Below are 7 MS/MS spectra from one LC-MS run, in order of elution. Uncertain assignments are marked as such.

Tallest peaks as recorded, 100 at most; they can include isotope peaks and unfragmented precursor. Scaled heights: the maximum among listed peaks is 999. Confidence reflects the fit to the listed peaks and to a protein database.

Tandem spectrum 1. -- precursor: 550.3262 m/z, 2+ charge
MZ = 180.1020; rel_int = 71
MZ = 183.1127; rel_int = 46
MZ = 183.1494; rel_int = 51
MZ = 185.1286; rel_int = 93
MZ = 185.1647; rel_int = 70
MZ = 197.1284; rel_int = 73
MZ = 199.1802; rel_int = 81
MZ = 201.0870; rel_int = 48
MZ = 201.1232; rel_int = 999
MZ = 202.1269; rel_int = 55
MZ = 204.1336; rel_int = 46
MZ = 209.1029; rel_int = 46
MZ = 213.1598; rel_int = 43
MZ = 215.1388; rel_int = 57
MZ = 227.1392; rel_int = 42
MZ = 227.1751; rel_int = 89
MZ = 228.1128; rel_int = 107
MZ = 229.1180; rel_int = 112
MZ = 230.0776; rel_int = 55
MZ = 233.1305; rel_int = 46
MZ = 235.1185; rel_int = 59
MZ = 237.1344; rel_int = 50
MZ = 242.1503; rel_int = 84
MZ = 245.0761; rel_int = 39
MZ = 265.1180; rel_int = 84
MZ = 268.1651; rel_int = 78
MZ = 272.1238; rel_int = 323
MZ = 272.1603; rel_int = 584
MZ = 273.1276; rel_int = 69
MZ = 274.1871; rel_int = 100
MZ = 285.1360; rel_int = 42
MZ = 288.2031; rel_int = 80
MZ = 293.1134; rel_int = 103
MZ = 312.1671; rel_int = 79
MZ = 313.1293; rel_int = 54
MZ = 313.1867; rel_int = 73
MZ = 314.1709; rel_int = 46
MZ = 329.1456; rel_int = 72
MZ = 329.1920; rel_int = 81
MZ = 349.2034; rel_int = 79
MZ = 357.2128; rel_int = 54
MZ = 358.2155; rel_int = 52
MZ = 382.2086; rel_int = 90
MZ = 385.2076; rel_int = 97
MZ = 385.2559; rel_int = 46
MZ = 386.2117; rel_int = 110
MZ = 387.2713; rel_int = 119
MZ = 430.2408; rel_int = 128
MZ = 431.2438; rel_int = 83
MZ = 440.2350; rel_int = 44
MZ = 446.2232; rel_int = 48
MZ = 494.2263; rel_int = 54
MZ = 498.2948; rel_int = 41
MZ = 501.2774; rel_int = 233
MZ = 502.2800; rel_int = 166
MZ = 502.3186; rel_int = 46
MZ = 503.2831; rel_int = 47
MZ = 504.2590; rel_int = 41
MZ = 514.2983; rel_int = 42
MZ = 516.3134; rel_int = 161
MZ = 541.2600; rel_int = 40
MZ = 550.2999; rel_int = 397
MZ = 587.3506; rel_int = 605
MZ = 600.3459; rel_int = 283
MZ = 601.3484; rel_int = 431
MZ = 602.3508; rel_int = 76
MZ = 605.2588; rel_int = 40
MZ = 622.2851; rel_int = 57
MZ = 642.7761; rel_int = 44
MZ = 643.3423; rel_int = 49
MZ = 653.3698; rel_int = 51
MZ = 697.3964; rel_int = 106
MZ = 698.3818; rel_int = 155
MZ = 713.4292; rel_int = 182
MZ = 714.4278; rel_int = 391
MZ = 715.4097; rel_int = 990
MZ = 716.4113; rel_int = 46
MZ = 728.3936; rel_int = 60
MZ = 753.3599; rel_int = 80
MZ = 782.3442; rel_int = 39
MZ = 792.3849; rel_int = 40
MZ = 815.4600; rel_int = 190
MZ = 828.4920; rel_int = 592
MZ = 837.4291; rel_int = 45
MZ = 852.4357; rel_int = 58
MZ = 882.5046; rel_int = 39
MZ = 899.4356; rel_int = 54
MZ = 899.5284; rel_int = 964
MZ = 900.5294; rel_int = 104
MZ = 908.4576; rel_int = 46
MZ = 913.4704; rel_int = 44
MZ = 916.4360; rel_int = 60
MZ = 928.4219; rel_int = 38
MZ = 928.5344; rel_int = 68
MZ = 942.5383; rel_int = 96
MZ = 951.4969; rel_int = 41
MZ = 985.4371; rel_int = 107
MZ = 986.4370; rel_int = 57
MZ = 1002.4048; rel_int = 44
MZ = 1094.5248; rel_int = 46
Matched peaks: 201.1232 b2, 715.4097 y6, 899.5284 y8, 587.3506 y5, 828.4920 y7, 272.1603 b3, 516.3134 y4, 698.3818 y6-17, 387.2713 y3, 697.3964 y6-18, 900.5294 y8 13C, 274.1871 y2, 185.1286 internal LA, 242.1503 internal IQ, 349.2034 y6-18(2+), 313.1867 internal AIQ, 329.1456 internal QAE, 185.1647 internal IV-28, 202.1269 b2 13C, 201.0870 internal AE, 314.1709 internal AEI, 716.4113 y6 13C, 183.1127 b2-18, 213.1598 internal IV, 882.5046 y8-17
Putative peptide: SLAIQAEIVR
Match probability: 99%
Chemical formula: C48H86N14O15; Source protein: Type I restriction system specificity protein (hsdS-2, Q8KBA9)
Likely also present: GVDILVATPGR (2+, m/z 549.32): 272.1238 b3, 329.1920 y3, 385.2076 b4, 430.2408 y4, 498.2948 b5, 501.2774 y5, 600.3459 y6, 713.4292 y7

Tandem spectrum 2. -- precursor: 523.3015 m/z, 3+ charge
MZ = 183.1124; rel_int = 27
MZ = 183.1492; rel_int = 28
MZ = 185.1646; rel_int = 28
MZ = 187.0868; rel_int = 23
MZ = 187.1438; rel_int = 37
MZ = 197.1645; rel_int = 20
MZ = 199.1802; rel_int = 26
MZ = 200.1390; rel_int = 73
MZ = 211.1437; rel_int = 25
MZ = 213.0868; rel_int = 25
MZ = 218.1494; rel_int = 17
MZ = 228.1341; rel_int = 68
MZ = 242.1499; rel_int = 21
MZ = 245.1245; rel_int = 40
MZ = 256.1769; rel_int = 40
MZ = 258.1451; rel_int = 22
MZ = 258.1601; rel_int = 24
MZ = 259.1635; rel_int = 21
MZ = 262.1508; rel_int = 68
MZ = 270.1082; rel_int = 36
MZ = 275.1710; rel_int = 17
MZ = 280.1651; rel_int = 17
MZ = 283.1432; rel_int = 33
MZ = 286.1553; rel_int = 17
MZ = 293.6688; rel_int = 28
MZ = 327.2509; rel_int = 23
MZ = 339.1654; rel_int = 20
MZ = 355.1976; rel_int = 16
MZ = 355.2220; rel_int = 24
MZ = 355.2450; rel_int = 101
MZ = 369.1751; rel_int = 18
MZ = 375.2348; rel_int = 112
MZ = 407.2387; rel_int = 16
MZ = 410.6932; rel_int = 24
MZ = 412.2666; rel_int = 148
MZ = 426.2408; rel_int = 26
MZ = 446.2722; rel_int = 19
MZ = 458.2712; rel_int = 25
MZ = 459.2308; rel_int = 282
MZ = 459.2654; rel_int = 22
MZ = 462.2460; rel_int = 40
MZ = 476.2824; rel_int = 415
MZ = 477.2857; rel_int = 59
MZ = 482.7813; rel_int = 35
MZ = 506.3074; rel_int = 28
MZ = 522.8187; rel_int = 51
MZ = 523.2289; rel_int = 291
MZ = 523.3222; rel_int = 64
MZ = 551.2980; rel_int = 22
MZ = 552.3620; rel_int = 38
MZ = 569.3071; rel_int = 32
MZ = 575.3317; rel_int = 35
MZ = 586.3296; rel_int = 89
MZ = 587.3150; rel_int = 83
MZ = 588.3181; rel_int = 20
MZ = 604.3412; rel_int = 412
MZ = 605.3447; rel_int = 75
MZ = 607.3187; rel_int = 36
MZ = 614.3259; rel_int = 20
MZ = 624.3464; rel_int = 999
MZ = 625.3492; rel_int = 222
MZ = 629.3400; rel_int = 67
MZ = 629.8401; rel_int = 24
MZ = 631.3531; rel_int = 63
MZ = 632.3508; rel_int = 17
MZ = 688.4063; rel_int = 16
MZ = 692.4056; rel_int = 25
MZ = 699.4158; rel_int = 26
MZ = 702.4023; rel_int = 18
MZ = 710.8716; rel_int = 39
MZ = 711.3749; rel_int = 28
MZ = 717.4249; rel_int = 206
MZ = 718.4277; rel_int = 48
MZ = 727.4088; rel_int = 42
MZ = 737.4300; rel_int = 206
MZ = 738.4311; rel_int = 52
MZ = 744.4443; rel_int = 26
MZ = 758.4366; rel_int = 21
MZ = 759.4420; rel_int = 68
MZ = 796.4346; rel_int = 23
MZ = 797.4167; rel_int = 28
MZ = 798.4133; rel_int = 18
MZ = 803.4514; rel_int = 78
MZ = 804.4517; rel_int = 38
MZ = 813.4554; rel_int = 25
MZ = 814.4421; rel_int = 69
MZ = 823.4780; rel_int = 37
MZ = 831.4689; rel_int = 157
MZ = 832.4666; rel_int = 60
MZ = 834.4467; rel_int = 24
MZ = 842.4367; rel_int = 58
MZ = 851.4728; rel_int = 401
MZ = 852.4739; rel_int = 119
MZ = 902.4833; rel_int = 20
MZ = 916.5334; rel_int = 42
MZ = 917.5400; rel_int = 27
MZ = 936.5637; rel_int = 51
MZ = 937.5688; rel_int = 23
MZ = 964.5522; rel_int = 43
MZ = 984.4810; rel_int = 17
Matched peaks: 624.3464 b6, 476.2824 y4, 604.3412 y5, 851.4728 b8, 625.3492 b6 13C, 717.4249 y6, 737.4300 b7, 831.4689 y7, 412.2666 b4, 852.4739 b8 13C, 375.2348 y3, 355.2450 b3, 586.3296 y5-18, 587.3150 y5-17, 605.3447 y5 13C, 200.1390 internal IN-28, 814.4421 y7-17, 262.1508 y2, 228.1341 internal IN, 832.4666 y7 13C, 477.2857 y4 13C, 738.4311 b7 13C, 936.5637 a9, 718.4277 y6 13C, 964.5522 b9, 256.1769 b2, 245.1245 y2-17, 823.4780 a8, 270.1082 internal GPD, 482.7813 b9(2+), 293.6688 y5-18(2+), 699.4158 y6-18, 426.2408 b8(2+), 458.2712 y4-18, 213.0868 internal PD, 813.4554 y7-18, 834.4467 b8-17, 937.5688 a9 13C, 327.2509 a3, 242.1499 internal LQ, 588.3181 y5-17 13C, 369.1751 internal VGPD
Putative peptide: RVVGPDINLQTLSR
Match probability: 99%
Chemical formula: C67H118N22O21; Source protein: Oxaloacetate decarboxylase, alpha subunit (oadA, Q8KE56)

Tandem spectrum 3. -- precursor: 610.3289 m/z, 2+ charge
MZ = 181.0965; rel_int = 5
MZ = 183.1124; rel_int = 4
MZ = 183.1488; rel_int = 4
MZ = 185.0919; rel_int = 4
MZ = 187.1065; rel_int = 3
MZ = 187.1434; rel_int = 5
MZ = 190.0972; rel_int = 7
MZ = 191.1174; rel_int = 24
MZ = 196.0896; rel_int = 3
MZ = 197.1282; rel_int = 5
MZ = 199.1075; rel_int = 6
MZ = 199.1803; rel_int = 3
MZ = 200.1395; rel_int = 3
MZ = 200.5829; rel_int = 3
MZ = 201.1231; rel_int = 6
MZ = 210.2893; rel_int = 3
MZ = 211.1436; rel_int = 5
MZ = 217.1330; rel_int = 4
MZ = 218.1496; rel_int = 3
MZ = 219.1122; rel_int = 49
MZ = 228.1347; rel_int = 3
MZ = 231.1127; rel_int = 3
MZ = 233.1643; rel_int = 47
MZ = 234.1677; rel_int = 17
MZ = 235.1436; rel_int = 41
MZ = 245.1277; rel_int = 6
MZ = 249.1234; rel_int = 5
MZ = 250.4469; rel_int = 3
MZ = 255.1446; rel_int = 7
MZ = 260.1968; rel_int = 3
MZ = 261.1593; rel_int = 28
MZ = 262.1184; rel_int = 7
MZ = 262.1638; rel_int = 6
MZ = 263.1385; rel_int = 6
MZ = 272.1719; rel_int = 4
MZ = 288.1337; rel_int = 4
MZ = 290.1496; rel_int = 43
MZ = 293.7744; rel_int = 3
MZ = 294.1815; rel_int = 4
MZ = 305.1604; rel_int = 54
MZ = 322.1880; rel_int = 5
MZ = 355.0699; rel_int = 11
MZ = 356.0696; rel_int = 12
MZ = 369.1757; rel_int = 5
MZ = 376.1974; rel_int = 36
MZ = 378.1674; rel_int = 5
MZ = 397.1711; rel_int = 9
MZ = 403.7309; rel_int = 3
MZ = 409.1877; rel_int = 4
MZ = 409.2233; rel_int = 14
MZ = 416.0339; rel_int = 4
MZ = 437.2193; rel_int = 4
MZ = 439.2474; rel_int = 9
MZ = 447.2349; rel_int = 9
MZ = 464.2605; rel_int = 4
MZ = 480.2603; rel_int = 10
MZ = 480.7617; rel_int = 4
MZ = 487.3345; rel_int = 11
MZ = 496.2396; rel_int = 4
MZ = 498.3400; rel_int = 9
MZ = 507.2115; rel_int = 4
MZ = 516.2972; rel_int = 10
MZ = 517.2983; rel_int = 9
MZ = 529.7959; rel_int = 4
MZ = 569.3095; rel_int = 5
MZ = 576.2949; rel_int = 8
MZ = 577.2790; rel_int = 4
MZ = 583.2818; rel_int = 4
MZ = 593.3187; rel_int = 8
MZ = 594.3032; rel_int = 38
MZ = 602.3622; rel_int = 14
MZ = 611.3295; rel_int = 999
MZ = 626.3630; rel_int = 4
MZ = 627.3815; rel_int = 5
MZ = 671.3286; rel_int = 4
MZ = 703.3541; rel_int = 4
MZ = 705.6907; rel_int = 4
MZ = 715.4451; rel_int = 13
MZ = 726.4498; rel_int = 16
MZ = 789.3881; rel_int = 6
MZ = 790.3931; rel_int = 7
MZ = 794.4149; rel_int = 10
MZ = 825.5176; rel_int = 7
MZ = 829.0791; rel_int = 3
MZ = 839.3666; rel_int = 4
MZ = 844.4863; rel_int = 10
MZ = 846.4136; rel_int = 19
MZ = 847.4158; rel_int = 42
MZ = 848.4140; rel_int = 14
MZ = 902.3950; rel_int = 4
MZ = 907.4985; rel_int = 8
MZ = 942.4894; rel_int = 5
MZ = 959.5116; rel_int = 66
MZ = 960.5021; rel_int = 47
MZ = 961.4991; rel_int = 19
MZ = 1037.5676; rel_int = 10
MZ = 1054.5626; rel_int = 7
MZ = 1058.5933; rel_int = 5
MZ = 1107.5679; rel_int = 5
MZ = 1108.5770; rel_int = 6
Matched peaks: 959.5116 y9, 233.1643 a2, 261.1593 b2, 846.4136 y8, 234.1677 a2 13C, 516.2972 y4, 480.2603 y9(2+), 255.1446 y2-17, 789.3881 y7, 262.1638 b2 13C, 272.1719 y2, 480.7617 y9(2+) 13C
Putative peptide: IFLGSADIMPR
Match probability: 99%
Chemical formula: C55H90N14O15S; Source protein: Polyphosphate kinase 2 (ppk2, O68984)

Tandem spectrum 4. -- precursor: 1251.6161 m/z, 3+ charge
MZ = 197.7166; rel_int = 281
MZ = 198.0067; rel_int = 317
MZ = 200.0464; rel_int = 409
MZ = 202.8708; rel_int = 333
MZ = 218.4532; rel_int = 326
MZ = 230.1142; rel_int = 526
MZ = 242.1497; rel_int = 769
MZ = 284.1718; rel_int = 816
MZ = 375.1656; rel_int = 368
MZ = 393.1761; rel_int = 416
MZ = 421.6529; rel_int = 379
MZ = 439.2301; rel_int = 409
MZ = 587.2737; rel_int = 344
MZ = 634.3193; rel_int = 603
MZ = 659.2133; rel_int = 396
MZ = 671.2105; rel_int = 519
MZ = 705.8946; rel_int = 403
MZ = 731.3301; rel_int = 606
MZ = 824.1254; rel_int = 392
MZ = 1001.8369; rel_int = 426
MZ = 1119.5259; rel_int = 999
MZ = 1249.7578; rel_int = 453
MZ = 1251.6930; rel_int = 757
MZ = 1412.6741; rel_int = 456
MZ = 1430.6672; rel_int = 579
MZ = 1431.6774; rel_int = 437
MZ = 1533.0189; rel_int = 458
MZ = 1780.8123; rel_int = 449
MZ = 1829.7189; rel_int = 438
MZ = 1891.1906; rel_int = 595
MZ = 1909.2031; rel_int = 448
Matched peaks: 1119.5259 y11, 284.1718 y2, 242.1497 b3, 731.3301 y7, 634.3193 b6, 1430.6672 y14, 230.1142 internal GAT, 1412.6741 y14-18, 1431.6774 y14 13C, 393.1761 internal TYQ, 375.1656 internal TYQ-18, 587.2737 y5
Putative peptide: IGATYQLVQNMTLGATYFHVNPVDSSLTGSTSDHK
Match probability: 60%

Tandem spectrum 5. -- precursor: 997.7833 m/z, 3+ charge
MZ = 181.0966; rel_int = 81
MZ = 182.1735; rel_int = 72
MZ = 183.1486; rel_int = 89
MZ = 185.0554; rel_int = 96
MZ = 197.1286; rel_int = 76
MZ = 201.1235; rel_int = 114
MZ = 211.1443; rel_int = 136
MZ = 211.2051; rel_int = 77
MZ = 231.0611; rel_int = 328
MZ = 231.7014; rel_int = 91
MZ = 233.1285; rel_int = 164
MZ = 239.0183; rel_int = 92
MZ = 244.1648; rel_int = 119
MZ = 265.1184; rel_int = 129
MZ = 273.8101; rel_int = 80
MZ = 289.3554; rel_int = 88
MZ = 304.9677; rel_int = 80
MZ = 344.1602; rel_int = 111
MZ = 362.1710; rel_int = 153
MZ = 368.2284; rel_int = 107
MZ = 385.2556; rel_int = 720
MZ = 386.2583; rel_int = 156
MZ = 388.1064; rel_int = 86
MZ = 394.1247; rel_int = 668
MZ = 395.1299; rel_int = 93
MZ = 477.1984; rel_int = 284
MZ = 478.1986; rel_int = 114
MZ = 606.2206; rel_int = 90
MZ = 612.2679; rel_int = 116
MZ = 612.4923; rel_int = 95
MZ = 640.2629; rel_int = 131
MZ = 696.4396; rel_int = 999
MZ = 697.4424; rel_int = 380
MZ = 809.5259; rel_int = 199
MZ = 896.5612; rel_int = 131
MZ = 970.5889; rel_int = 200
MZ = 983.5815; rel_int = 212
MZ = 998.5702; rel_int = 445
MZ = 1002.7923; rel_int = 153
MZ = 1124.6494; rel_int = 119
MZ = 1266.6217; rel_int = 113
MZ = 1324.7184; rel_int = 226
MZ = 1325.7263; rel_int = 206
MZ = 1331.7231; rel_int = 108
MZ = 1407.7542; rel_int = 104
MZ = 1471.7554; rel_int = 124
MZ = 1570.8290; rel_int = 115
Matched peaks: 696.4396 y6, 385.2556 y3, 394.1247 b3, 697.4424 y6 13C, 231.0611 b2, 477.1984 internal PYTD, 1324.7184 y14-64, 983.5815 y9, 1325.7263 y14-64 13C, 809.5259 y7, 386.2583 y3 13C, 362.1710 internal PYT, 211.1443 internal IP, 640.2629 internal PYTDY, 896.5612 y8, 265.1184 internal YT, 1471.7554 y15-64, 478.1986 internal PYTD 13C, 201.1235 internal SL, 344.1602 internal PYT-18, 368.2284 y3-17, 395.1299 b3 13C, 183.1486 internal IP-28
Putative peptide: DDYIPYTDYFYM[+15.9949]GGSGM[+15.9949]SSLPTIPLR
Match probability: 90%
Chemical formula: C135H195N29O44S2; Source protein: Outer membrane protein assembly factor BamA (CT0266, Q8KFQ6)

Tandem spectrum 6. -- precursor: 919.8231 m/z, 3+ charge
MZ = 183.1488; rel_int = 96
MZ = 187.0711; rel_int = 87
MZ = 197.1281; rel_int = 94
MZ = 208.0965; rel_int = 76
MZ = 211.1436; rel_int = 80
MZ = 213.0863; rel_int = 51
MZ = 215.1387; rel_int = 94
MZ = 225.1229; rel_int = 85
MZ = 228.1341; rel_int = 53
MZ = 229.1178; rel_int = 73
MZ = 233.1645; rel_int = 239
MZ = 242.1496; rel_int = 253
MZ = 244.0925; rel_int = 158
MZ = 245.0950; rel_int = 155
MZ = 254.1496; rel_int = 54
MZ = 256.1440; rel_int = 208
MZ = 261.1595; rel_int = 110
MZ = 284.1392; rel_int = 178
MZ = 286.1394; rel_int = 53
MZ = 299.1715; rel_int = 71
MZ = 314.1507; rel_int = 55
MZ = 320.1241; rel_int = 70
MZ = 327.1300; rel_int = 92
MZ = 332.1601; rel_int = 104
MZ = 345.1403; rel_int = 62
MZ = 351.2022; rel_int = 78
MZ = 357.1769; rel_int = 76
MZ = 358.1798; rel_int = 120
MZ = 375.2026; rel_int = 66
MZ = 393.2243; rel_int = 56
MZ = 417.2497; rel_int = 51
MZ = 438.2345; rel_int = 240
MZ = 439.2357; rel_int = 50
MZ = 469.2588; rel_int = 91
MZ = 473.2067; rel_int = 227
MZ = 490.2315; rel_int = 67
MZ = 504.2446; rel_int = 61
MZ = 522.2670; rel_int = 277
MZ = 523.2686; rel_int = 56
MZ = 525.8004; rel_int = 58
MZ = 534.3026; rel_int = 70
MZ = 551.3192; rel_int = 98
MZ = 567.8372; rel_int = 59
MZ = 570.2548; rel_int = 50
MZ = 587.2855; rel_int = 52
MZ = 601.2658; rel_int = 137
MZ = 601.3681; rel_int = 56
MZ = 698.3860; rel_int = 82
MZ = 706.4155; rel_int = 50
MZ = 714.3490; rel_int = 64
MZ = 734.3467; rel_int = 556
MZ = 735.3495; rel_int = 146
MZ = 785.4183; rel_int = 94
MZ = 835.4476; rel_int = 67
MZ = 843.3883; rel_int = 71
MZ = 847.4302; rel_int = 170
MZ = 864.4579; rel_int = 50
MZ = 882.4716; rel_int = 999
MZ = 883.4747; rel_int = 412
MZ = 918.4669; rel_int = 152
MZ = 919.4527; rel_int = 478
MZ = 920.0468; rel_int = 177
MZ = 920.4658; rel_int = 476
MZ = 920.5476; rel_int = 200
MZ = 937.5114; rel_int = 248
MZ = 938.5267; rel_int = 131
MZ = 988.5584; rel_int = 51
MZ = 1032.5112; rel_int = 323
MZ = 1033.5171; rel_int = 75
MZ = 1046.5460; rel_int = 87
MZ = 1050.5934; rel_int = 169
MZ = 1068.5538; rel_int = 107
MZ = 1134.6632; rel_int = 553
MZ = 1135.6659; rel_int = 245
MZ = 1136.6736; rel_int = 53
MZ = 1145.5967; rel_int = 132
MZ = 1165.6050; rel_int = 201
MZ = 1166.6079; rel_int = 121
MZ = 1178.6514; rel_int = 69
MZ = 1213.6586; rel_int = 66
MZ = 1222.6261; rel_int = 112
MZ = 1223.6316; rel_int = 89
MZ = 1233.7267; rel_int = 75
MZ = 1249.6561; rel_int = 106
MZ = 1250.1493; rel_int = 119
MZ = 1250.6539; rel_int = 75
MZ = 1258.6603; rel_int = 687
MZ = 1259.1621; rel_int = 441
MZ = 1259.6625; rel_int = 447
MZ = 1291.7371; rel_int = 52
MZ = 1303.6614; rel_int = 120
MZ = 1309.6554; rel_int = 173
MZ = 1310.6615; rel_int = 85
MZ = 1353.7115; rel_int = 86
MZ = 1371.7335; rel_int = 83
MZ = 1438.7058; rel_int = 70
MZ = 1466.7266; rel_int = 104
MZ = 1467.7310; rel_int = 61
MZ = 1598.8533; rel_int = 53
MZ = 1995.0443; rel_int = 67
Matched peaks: 1258.6603 y22(2+), 734.3467 y6, 1259.6625 y22(2+) 13C2, 1259.1621 y22(2+) 13C, 1032.5112 y9, 522.2670 y4, 242.1496 b2, 847.4302 y7, 735.3495 y6 13C, 1145.5967 y10, 1303.6614 y12, 1250.1493 y22-18(2+) 13C, 1249.6561 y22-18(2+), 1466.7266 y13, 1046.5460 y18(2+), 225.1229 b2-17, 357.1769 internal INE, 1250.6539 y22-18(2+) 13C2, 1033.5171 y9 13C, 299.1715 internal LNA, 1178.6514 b10, 1467.7310 y13 13C, 393.2243 y3, 523.2686 y4 13C, 1291.7371 b11
Putative peptide: IQPIVDRINEIYGTLNALPDEAFR
Match probability: 90%
Chemical formula: C124H197N33O38; Source protein: Protein translocase subunit SecA (secA, Q8KD18)
Likely also present: FLNETPM[+15.9949]LDQLESGPWPSFISGFK (3+, m/z 919.45): 261.1595 b2, 351.2022 y3, 375.2026 b3, 438.2345 y4, 504.2446 b4, 551.3192 y5, 698.3860 y6, 785.4183 y7, 882.4716 y8, 1068.5538 y9, 1165.6050 y10, 1222.6261 y11, 1309.6554 y12, 1438.7058 y13

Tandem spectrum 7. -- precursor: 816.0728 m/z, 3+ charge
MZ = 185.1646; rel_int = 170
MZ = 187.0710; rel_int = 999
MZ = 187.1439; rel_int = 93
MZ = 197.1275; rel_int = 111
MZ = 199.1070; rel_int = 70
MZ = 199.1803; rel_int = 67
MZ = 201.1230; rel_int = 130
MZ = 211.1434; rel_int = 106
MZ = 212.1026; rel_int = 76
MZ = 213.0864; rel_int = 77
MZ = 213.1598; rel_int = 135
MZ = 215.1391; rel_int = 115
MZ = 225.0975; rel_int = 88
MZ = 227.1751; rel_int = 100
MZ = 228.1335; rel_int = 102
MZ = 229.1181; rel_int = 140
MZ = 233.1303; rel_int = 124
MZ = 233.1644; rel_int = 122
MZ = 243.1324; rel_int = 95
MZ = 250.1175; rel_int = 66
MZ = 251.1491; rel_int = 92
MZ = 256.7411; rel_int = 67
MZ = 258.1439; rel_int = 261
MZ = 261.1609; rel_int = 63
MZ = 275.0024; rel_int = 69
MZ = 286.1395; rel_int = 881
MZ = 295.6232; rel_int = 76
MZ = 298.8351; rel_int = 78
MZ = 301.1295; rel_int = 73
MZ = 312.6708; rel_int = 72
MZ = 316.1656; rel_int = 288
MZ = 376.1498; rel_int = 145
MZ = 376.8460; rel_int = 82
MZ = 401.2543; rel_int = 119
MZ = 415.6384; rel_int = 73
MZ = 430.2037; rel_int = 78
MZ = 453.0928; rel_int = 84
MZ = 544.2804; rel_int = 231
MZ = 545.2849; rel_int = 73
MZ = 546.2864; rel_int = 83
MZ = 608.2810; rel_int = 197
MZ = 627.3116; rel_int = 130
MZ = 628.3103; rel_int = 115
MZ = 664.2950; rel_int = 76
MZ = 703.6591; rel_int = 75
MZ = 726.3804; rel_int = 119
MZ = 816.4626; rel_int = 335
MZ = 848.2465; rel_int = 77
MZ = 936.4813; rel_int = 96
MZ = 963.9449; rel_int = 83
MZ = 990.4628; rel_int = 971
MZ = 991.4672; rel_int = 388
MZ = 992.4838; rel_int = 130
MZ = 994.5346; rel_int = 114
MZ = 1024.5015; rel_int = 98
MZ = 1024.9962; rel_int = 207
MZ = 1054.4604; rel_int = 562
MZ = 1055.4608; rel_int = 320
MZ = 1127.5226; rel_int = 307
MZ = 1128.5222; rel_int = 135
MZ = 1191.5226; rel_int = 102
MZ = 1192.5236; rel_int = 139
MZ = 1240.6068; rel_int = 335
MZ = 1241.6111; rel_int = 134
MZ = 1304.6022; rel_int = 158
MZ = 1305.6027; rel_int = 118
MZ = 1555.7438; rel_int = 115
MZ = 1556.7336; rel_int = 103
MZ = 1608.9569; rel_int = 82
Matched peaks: 187.0710 b2, 990.4628 y9-64, 286.1395 b3, 1054.4604 y9, 991.4672 y9-64 13C, 1240.6068 y11-64, 1055.4608 y9 13C, 1127.5226 y10-64, 316.1656 internal PAF, 258.1439 a3, 544.2804 y5-64, 1024.9962 y18(2+) 13C, 608.2810 y5, 1304.6022 y11, 1192.5236 y10 13C, 1128.5222 y10-64 13C, 1241.6111 y11-64 13C, 1305.6027 y11 13C, 1555.7438 y14-64, 1191.5226 y10, 1024.5015 y18(2+), 545.2849 y5-64 13C
Putative peptide: GEVLPAFIDTVLHPFSDATM[+15.9949]NR
Match probability: 90%
Chemical formula: C109H168N28O34S; Source protein: Carotenoid phi-ring synthase (crtU, Q8KFK3)

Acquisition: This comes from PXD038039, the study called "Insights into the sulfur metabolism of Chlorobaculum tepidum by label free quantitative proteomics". Sample: Chlorobaculum tepidum TLS. Conditions of this sample: material: whole cell lysate; time: 20 hours post incubation. The digestion used trypsin. Fragmented using HCD.